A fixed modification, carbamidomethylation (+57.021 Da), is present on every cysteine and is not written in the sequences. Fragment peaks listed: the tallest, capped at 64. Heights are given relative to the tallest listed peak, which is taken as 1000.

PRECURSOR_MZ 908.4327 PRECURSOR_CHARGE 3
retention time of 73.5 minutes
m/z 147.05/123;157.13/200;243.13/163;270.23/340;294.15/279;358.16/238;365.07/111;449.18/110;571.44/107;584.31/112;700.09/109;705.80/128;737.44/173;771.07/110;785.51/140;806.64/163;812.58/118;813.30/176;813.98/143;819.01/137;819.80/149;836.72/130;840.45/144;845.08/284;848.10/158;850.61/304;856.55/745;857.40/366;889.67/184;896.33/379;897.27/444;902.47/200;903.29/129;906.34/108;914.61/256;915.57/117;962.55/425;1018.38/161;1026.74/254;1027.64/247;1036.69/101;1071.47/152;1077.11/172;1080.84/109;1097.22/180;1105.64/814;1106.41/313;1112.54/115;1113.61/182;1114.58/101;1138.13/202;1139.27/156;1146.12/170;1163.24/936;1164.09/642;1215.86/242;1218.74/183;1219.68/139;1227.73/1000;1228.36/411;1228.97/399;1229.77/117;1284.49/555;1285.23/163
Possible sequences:
  GVLEDGTEEVRHSSDSEPFSSLAFK (prob. 99%)
PTMs: none; Chemical formula: C117H179N31O44; Theoretical neutral mass: 2722.2722 Da; Precursor mass error: +1.5 ppm; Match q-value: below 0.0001; Neutral mass: 2722.276 Da; Order not shown by the fragments: R11-S13, S14-D15, S16-E17, P18-F19, S20-L22
Ion assignments: 147.05 y1; 294.15 y2; 365.07 y3; 896.33 y8; 1112.54 y10; 848.10 y15++; 897.27 y16++; 1026.74 y18++; 1077.11 y19++; 1105.64 y20++; 1163.24 y21++; 819.01 y22+++; 1284.49 y23++; 856.55 y23+++; 889.67 y24+++; 157.13 b2; 270.23 b3; 571.44 b6; 705.80 b13++; 806.64 b15++; 914.61 b17++; 1036.69 b19++; 1215.86 b23++; 1218.74 y22-H2O++; 1227.73 y11 or y22++

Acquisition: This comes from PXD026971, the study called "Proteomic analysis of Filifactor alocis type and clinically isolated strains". Material from Filifactor alocis was analysed. The protease here was trypsin. The fragmentation method was HCD, and the measurements were made on Orbitrap Fusion. Fragments were measured at unit resolution, so match them within 0.5 m/z.